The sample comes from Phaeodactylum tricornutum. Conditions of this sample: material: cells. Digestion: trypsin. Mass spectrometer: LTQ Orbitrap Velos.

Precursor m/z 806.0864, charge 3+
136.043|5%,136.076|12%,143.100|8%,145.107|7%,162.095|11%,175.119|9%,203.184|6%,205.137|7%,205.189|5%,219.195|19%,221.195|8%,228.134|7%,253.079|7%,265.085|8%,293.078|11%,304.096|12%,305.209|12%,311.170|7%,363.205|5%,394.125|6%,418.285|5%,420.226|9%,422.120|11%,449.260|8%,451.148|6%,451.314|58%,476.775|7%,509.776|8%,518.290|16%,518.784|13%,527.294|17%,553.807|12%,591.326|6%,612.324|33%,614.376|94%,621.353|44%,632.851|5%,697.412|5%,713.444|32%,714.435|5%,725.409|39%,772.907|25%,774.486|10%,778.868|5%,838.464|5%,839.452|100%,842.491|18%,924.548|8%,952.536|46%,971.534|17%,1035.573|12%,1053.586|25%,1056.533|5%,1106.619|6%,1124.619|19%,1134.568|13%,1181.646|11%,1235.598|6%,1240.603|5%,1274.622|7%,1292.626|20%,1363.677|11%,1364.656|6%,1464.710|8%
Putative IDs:
1. [iTRAQ8plex]-GSYLNITAGTM[Dioxidation]EEVYK[iTRAQ8plex] - 90%
Chemical formula: C92[13C]14H170N24[15N]2O35S
Calculated mass: 2415.2453 Da
Precursor mass error: -3.3 ppm
Intensity explained: 67%
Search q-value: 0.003
From protein: Ribulose bisphosphate carboxylase large chain (rbcL, Q9TK52)
Precursor neutral mass: 2415.237 Da
Fragment annotation:
136.076  imm(Y)
228.134  LN internal
265.085  TM[Dioxidation] internal
293.078  M[Dioxidation]E internal
305.209  whole tag
394.125  TM[Dioxidation]E internal
422.120  M[Dioxidation]EE internal
449.260  b2
451.148  GTM[Dioxidation]E internal
451.314  y1
612.324  b3
614.376  y2
697.412  a4
713.444  y3
725.409  b4
839.452  b5
842.491  y4
952.536  b6
971.534  y5
1035.573  b7-18
1053.586  b7
1106.619  b8-18
1124.619  b8
1134.568  y6
1181.646  b9
1235.598  y7
1274.622  y8-18
1292.626  y8
1363.677  y9
1464.710  y10